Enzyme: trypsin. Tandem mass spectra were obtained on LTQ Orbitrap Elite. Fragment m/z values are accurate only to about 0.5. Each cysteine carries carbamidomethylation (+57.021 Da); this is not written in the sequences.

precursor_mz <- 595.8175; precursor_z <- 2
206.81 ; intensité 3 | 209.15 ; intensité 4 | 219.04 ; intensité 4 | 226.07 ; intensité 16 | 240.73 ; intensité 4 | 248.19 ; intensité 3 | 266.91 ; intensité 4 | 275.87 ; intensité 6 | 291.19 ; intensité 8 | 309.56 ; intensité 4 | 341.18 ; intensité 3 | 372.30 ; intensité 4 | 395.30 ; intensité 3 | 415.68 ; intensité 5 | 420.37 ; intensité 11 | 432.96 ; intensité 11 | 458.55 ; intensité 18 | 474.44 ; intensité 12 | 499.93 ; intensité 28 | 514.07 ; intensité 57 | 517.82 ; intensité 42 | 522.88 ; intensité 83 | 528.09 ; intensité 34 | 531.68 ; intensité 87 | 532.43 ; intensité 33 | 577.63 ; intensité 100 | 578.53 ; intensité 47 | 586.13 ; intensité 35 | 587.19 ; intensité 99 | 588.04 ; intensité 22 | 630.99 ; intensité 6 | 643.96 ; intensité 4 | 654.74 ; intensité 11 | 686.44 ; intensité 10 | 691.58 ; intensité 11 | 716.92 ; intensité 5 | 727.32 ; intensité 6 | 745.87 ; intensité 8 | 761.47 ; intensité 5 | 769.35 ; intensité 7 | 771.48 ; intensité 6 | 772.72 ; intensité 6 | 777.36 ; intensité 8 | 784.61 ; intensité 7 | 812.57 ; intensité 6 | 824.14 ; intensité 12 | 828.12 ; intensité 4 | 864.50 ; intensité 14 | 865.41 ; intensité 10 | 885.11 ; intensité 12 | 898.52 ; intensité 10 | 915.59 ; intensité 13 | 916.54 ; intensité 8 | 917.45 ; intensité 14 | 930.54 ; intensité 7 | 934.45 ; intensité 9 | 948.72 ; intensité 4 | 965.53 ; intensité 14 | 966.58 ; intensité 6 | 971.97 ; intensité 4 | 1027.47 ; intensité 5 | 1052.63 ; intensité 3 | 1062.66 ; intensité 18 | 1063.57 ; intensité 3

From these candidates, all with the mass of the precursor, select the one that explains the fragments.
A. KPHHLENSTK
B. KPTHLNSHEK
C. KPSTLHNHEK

B = KPTHLNSHEK. Series b and y, matched ions: 10 for A, 14 for B and 9 for C.

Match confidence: 0.99
Ion assignments: 209.15 is b(2)-NH3 | 226.07 is b(2) | 395.30 is y(3)-H2O | 432.96 is y(7) 2+ | 458.55 is b(8) 2+ | 474.44 is y(8)-H2O 2+ | 522.88 is b(9) 2+ or y(9)-H2O 2+ | 531.68 is y(9) 2+ | 577.63 is b(5) | 578.53 is b(5) 13C | 587.19 is prec-H2O 2+ | 691.58 is b(6) | 727.32 is y(6) | 761.47 is b(7)-NH3 | 864.50 is y(7) | 865.41 is y(7) 13C | 898.52 is b(8)-NH3 | 915.59 is b(8) | 916.54 is b(8) 13C | 965.53 is y(8) | 966.58 is y(8) 13C | 1027.47 is b(9)-NH3 | 1062.66 is y(9) | 1063.57 is y(9) 13C